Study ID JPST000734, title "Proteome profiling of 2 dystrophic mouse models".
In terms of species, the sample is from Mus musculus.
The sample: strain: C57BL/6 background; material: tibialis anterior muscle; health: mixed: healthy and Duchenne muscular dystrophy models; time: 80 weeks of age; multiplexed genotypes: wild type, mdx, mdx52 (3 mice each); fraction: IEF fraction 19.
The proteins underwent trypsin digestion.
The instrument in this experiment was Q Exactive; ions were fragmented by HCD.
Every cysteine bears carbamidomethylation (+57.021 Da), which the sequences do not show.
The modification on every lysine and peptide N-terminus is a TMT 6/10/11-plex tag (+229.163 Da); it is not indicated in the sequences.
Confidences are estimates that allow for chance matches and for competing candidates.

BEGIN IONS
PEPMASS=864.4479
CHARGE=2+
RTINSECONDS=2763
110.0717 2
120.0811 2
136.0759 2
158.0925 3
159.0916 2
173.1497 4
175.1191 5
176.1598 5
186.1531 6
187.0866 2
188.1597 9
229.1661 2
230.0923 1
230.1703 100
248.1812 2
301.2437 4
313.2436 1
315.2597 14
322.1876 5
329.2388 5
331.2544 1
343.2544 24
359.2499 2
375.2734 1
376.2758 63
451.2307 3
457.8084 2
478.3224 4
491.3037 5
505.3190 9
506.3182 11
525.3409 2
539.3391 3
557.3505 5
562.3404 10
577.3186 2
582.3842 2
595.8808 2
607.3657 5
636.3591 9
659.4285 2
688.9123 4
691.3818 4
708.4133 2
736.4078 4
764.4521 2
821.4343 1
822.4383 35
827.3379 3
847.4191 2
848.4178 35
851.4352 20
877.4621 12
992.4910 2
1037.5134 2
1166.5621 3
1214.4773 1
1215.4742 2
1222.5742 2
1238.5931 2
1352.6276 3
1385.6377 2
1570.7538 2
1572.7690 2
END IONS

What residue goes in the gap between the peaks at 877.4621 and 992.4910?
The spacing comes out at 115.0289. That corresponds to aspartate (D), residue mass 115.0269.

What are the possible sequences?
LYTEDWEADK
Certainty: near certain

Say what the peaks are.
230.1703 (tag ion), 376.2758 (y1), 343.2544 (b1), 851.4352 (b5), 315.2597 (a1), 877.4621 (y5), 506.3182 (b2), 562.3404 (y3), 607.3657 (b3), 491.3037 (y2), 736.4078 (b4), 691.3818 (y4), 478.3224 (a2), 1352.6276 (b9), 1166.5621 (b7), 1037.5134 (b6), 359.2499 (y1-NH3), 1385.6377 (y9), 136.0759 (immonium Y), 159.0916 (immonium W), 708.4133 (a4), 1222.5742 (y8), 992.4910 (y6)